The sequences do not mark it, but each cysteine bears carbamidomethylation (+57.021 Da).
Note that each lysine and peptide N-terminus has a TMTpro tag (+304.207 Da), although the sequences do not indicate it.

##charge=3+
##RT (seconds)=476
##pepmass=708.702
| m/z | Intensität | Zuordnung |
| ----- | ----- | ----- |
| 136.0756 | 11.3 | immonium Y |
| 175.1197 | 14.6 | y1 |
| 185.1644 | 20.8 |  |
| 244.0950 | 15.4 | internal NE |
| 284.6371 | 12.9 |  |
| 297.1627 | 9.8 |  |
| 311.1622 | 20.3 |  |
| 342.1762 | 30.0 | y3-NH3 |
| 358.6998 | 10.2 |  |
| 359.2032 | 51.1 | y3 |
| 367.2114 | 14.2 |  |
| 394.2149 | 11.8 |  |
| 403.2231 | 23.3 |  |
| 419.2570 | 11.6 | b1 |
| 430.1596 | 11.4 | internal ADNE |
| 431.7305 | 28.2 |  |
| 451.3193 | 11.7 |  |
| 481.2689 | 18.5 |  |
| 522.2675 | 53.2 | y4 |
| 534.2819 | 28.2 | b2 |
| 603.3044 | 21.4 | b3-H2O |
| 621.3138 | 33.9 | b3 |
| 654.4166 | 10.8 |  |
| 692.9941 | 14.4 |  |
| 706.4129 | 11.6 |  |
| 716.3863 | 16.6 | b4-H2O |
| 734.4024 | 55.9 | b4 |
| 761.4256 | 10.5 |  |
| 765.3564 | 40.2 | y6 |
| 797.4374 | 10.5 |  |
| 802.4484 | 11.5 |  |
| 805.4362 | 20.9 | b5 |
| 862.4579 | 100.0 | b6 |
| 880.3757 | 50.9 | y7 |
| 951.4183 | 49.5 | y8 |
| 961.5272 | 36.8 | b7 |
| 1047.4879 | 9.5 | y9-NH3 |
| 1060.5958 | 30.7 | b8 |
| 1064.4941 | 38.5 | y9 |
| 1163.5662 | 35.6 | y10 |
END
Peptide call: NDSLAGVVIADNEYPSR, confident, 99%
Modifications: only the fixed ones | Molecular formula: C85[13C]7H147N23[15N]2O32 | Monoisotopic mass: 2123.0820 Da | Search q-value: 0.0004 | Organism: Homo sapiens | Observed mass: 2123.084 Da | Residues the ladder does not order: N12-E13, P15-S16

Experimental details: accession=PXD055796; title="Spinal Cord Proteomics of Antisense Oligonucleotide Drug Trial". Species of origin: Homo sapiens. Conditions of this sample: run type: fraction series; material: spinal cord tissue; extract: high-pH reversed-phase peptide fraction; fraction: 57. Digestion was done with trypsin. Precursors were fragmented using HCD; instrument: Orbitrap Astral.